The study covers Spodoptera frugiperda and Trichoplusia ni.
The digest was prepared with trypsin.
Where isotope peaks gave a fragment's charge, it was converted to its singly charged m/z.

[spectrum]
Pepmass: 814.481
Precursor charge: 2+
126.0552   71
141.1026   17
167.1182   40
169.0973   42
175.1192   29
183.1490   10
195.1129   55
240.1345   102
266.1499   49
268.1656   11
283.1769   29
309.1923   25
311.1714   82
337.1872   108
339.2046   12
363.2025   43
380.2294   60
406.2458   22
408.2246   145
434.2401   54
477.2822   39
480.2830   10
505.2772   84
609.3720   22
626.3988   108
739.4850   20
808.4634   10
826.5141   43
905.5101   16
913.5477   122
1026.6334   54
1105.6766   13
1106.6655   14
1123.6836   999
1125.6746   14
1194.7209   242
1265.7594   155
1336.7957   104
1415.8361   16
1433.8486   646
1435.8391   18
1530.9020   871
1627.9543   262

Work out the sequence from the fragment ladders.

Precursor: m/z 814.481; charge: 2+; neutral mass: 1626.947 Da.

Reading from the C-terminal end, the y series starts at water plus a proton (19.018):
y1 175.1192: +156.1014 = R
y(n) 626.3988: +451.2796 = a gap of unknown composition
y(n) 739.4850: +113.0862 = L/I
y(n) 826.5141: +87.0291 = S
y(n) 913.5477: +87.0336 = S
y(n) 1026.6334: +113.0857 = L/I
y(n) 1123.6836: +97.0502 = P
y(n) 1194.7209: +71.0373 = A
y(n) 1265.7594: +71.0385 = A
y(n) 1336.7957: +71.0363 = A
y(n) 1433.8486: +97.0529 = P
y(n) 1530.9020: +97.0534 = P
Gap from the last y ion to MH+: 97.05 = P

Series: b; read from: N-terminus; start: a proton (1.007):
b2 195.1129: +194.1056 = perhaps P + P
b4 363.2025: +168.0896 = a gap, perhaps A + P
b5 434.2401: +71.0376 = A
b6 505.2772: +71.0371 = A

These singly charged ions give only part of the sequence: PPPAAAPLSSL[451.2796]R. Leu and Ile weigh the same, so both are written L.

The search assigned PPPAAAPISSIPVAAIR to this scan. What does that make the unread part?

451.2796: PVAAI, 451.279 by calculation
Its calculated mass is 1626.946 Da, and the precursor gives 1626.947.

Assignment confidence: almost certain, 99%
Fragment annotation: 1123.68 y11; 1530.90 y16; 1433.85 y15; 1627.95 precursor; 1194.72 y12; 1265.76 y13; 408.22 int PPAAA; 913.55 y9; 337.19 int PPAA; 626.40 y6; 1336.80 y14; 240.13 int PAA; 505.28 b6; 311.17 int PAAA; 195.11 b2; 434.24 b5; 1026.63 y10; 266.15 int PPA; 363.20 b4; 826.51 y8; 169.10 int PA; 167.12 a2; 477.28 a6; 175.12 y1; 609.37 y6-17; 406.25 a5; 739.49 y7; 1435.84 b16-18; 141.10 int PA-28; 1415.84 y15-18; 1106.67 y11-17; 1105.68 y11-18; 339.20 int PVAA; 268.17 int PVA